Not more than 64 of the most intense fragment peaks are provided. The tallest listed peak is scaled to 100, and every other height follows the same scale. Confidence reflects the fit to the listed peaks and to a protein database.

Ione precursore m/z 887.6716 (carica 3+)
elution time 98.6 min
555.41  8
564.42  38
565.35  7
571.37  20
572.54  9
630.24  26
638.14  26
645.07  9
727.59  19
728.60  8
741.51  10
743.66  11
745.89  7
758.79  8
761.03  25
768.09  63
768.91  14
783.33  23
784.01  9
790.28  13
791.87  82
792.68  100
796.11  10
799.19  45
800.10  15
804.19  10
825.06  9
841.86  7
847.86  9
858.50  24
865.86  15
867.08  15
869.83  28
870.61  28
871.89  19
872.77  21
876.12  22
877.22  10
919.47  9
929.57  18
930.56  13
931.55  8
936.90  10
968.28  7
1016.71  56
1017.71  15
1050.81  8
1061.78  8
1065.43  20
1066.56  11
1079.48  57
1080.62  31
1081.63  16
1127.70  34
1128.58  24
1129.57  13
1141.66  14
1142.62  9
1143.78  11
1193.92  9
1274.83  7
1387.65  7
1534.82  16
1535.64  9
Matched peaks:
564.42,y4
727.59,y5 +Y
858.50,y6 +M
929.57,y7 +A
1127.70,y9 +PT
1274.83,y10 +F
638.14,y10²⁺
743.66,y12²⁺ +PN
791.87,y13²⁺ +P
871.89,y14²⁺ +C[+57.0215]
1016.71,y16²⁺ +C[+71.0371]D
1193.92,y19²⁺ +PQE
630.24,b5
919.47,b7 +C[+71.0371]D
1079.48,b8 +C[+57.0215]
1387.65,b11 +PPN
1534.82,b12 +F
768.09,b12²⁺
867.08,b14²⁺ +PT
968.28,b16²⁺ +AM
555.41,y9-H2O²⁺
565.35,y4 13C
728.60,y5 13C
930.56,y7 13C
1080.62,b8 13C
1128.58,y9 13C
1535.64,b12 13C
First choice: DC[+57.0215]PQEC[+71.0371]DC[+57.0215]PPNFPTAMYC[+57.0215]DNR
Assignment confidence: good, 90%
Not ruled out: none
PTMs: carbamidomethylation on C2, propionamide on C6, carbamidomethylation on C8 and carbamidomethylation on C18
Explained intensity: 51%
Protein match: Fibromodulin (FMOD, Q06828)
Location: 75-95
Taxon: Homo sapiens
Order taken from the database: D1-C2, P3-E5, C6-D7, P10-N11, P13-T14, C18-R21

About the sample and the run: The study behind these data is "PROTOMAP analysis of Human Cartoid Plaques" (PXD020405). The biological material was derived from Homo sapiens. The protease used was trypsin. Fragmentation: CID. Fragment masses are of low resolution, good to about 0.5 m/z.